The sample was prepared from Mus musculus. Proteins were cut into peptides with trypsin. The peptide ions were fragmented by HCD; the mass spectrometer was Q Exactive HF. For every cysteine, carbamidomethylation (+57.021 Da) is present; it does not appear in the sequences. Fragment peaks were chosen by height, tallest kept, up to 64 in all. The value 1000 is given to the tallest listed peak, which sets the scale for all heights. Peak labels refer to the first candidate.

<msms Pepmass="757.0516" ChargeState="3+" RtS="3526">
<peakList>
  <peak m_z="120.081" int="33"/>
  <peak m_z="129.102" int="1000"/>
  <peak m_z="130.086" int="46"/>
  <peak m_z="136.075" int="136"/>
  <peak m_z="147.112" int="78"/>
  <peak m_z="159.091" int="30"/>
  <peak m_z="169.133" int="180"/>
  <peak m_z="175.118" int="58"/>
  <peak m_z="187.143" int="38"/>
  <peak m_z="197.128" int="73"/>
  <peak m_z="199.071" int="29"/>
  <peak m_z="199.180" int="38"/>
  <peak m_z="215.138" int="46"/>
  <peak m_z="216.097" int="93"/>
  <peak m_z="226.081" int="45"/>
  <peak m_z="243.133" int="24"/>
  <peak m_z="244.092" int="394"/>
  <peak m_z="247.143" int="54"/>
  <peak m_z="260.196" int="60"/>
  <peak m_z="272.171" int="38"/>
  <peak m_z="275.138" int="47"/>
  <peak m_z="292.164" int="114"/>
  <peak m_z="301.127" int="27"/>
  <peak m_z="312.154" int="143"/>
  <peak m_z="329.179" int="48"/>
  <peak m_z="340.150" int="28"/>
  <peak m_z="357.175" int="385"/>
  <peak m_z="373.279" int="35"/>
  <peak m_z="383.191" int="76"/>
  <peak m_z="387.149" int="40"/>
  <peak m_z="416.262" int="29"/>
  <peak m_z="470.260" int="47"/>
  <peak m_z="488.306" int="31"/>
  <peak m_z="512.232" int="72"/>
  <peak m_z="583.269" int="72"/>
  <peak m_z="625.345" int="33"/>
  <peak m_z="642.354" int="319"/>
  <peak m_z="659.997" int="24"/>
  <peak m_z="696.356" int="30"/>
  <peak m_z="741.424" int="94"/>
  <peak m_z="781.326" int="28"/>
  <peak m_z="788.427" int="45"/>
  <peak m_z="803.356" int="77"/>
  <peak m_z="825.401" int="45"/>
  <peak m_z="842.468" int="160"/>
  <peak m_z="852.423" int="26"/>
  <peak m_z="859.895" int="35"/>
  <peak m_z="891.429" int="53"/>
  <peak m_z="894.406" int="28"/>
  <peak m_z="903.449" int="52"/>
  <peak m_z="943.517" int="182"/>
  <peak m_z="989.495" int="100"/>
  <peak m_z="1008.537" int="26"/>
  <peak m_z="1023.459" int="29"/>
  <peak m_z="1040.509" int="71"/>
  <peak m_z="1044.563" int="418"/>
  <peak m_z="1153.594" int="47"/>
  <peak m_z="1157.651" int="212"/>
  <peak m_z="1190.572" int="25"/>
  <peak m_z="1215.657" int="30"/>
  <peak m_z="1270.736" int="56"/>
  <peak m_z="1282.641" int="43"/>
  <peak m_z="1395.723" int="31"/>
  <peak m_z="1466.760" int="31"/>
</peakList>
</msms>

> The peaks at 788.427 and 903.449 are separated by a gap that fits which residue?
Observed 115.022, residue mass 115.027, matched to aspartate (D).

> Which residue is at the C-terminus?
Lysine (K).

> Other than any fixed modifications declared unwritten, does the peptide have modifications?
No, there is none to report.

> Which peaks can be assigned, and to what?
{"129.102": "y(1)-H2O", "136.075": "immonium Y", "292.164": "b(2)", "989.495": "y(17)++", "147.112": "y(1)", "1040.509": "y(8)", "260.196": "y(2)", "891.429": "b(15)++", "903.449": "y(7)", "275.138": "b(2)-NH3", "1153.594": "y(9)", "130.086": "y(1)-NH3", "825.401": "y(14)-NH3++", "788.427": "y(6)", "1282.641": "y(10)", "187.143": "y(3)++", "373.279": "y(3)", "488.306": "y(4)", "1466.760": "y(12)", "1395.723": "y(11)", "659.997": "y(17)+++"}

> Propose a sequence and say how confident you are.
YKPVDAEALELHDYHDIIK
Confidence: high, 99%
Close rivals: n/a